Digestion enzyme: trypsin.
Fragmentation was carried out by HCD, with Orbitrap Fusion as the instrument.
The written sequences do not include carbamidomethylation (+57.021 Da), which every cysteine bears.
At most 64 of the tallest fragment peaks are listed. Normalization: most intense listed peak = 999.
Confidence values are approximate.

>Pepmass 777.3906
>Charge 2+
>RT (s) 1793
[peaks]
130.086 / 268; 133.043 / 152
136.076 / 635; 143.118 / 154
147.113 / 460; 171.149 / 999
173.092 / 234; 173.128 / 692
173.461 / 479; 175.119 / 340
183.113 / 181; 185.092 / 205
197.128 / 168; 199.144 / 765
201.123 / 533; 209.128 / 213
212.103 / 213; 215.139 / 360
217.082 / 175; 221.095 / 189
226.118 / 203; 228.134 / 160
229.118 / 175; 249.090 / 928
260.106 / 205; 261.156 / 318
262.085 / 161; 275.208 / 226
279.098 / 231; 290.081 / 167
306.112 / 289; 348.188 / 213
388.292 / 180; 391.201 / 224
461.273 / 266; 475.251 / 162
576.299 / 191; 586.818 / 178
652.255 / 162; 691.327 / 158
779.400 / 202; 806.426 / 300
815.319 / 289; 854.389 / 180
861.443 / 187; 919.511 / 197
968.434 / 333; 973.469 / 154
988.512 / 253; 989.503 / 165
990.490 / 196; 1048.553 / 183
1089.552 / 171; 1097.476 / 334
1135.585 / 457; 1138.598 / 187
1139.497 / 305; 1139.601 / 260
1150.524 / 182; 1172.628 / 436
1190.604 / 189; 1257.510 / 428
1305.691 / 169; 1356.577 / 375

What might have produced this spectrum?
M(ox)TGLSELSTDDLKK
Estimated confidence: 0.99
Other possibilities: none in contention

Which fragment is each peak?
130.09 = y1-NH3 | 147.11 = y1 | 185.09 = b2-CH4SO | 221.10 = a2 | 249.09 = b2 | 275.21 = y2 | 306.11 = b3 | 388.29 = y3 | 806.43 = y7 | 919.51 = y8 | 1048.55 = y9 | 1135.59 = y10 | 1305.69 = y12

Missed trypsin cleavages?
Count: 1. Location: after K13.

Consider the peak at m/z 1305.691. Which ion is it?
Identity of m/z 1305.691: y12 - the last 12 residues (GLSELSTDDLKK), charge 1+.

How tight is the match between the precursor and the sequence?
Calculated m/z 777.3900 implies an error of +0.8 ppm.

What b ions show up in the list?
b2 and b3.